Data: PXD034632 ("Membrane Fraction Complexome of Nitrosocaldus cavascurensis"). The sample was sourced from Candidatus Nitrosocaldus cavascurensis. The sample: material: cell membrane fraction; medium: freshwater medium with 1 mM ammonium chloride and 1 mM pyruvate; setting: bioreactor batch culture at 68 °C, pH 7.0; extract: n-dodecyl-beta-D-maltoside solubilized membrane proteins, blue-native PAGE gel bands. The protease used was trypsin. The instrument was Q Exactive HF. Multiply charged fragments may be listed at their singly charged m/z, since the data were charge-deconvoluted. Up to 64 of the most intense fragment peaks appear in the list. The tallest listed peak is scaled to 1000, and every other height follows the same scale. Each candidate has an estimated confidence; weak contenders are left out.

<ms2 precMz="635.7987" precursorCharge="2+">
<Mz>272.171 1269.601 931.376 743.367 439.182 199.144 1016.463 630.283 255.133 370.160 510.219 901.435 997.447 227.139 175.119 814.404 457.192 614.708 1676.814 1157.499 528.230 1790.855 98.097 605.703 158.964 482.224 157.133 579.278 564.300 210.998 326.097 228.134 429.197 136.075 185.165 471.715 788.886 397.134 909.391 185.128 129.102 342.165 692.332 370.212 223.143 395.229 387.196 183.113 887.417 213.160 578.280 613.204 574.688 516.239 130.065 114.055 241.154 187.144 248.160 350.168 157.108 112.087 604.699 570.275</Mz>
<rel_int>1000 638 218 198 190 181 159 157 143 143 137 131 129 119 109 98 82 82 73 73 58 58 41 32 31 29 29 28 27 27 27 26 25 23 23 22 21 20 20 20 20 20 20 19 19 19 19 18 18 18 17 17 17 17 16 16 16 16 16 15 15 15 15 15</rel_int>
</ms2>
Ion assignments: 175.119 [y_1 +R], 185.128 [b_2 +AI], 157.108 [y_1-H2O], 429.197 [b_4-H2O], 157.133 [a_2], 112.087 [immonium R-NH3], 136.075 [immonium Y]
Top hit: AIMMTYAQGER, probability 0.60